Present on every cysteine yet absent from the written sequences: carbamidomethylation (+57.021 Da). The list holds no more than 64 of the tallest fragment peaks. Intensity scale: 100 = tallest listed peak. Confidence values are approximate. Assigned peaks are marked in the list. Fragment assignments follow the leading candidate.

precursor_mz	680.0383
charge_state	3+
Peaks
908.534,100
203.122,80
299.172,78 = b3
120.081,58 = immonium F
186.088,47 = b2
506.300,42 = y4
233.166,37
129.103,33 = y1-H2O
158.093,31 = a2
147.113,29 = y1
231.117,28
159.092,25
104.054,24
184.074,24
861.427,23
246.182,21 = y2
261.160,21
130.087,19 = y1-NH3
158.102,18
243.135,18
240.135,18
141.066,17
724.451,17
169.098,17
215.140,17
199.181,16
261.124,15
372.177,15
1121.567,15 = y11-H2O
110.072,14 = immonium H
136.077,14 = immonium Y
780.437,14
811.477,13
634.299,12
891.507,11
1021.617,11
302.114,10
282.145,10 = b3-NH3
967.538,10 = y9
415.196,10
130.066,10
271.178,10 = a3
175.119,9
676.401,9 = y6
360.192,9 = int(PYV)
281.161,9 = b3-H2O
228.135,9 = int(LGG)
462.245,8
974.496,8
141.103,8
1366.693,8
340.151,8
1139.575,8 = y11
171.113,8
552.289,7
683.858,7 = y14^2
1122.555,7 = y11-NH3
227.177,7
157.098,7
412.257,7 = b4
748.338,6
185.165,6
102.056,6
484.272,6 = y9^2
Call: NALIFLGGLGDGPHGIPYVK (99%)
Modifications: none
Matched intensity: 41%
From protein: DUF1749-domain-containing protein (NCU00364, Q7RZK2)
Species: Neurospora crassa
Measured neutral mass: 2037.093 Da
Order taken from the database: N1-A2, F5-L6, G7-L9, G10-D11, G12-H14, G15-I16, P17-Y18

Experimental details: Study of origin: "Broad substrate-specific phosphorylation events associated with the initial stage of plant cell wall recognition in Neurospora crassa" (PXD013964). The sample was taken from Neurospora crassa. Sample details: strain: FGSC 2489; genotype: wild type; medium: Vogel's salts, pre-grown on 2% sucrose; treatment: D-xylose; dose: 2 mM; time: 2 minute. The peptides result from digestion with trypsin. These spectra were measured on Q Exactive.